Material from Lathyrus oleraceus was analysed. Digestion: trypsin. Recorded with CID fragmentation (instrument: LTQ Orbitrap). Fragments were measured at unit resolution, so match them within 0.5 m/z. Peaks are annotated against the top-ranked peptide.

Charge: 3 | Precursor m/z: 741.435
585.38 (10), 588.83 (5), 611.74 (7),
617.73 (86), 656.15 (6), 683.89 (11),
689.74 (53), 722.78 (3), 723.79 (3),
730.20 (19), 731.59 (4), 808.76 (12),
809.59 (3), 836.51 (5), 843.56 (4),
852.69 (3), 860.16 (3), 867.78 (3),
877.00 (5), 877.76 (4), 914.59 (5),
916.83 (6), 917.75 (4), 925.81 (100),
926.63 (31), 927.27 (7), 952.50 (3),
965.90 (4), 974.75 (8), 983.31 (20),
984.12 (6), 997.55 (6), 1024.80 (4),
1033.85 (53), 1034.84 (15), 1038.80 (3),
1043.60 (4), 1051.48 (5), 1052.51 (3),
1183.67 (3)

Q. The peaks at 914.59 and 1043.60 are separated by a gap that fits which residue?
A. Observed difference: 129.01. Matching residue: glutamate (E). Residue mass: 129.04.

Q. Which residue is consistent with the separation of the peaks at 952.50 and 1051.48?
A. Observed difference: 98.98. Matching residue: valine (V). Residue mass: 99.07.

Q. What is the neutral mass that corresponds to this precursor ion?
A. That works out to 2221.283 Da: (m/z − 1.00728) × 3.

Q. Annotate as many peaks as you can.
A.
585.38 y15^3
617.73 y16^3
689.74 y18^3
730.20 y6
808.76 y14^2
843.56 y7
877.00 y15^2
914.59 y8
925.81 y16^2
952.50 b9
974.75 b18^2
983.31 y17^2
1033.85 y18^2
1038.80 b19^2
1043.60 y9
1051.48 b10
1052.51 b10 M+1

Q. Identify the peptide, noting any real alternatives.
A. GVTDPHFVVVKEALLQTIKK
ID confidence: 99%

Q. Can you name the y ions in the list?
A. y6, y7, y8, y9, y14, y15, y16, y17 and y18.